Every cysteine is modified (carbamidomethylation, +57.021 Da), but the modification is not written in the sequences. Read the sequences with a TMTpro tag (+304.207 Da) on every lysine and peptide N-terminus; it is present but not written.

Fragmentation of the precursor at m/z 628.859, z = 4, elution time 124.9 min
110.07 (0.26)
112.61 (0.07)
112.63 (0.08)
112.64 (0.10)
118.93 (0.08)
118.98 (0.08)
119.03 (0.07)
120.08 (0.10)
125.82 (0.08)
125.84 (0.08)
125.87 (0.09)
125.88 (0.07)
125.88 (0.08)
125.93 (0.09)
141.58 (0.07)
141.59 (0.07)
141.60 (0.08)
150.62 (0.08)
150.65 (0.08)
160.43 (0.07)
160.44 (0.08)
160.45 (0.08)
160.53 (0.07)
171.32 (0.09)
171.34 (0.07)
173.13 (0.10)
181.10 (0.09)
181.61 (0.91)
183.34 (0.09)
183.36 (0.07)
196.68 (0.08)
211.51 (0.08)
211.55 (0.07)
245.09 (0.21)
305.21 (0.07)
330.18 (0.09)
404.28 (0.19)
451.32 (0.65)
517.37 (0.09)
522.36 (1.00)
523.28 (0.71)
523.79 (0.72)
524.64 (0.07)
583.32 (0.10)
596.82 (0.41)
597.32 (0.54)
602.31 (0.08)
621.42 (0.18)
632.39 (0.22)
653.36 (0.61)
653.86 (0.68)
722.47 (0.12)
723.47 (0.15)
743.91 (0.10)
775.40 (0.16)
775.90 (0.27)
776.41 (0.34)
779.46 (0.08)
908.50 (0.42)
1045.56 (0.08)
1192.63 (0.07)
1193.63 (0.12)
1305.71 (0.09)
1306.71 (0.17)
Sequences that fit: {"VLDFEHFLPM(+15.99)LQTVAK": "confident"}
Modified residues: oxidation on M10
Molecular formula: C105[13C]14H188N22[15N]4O30S
Organism: Homo sapiens
Observed mass: 2511.407 Da
Stretches of unproven order: P9-M10, L11-Q12
Peak annotations:
451.32 → y1
522.36 → y2
621.42 → y3
722.47 → y4
404.28 → b1
517.37 → b2
632.39 → b3
779.46 → b4
908.50 → b5
1045.56 → b6
523.28 → b6²⁺
1192.63 → b7
596.82 → b7²⁺
1305.71 → b8
653.36 → b8²⁺
775.40 → b10²⁺
245.09 → int. PM(+15.99)
110.07 → immonium H
120.08 → immonium F
305.21 → intact tag
523.79 → b6²⁺ M+1
597.32 → b7²⁺ M+1
653.86 → b8²⁺ M+1
775.90 → b10²⁺ M+1
776.41 → b10²⁺ M+2

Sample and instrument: Sample origin: Homo sapiens. Sample conditions: strain: RPE1; material: cells; tmt mix: wild type and Cdh1 mutant, barasertib and untreated. The peptides come from proteins digested with trypsin. Instrument: Orbitrap Eclipse (fragmentation by HCD).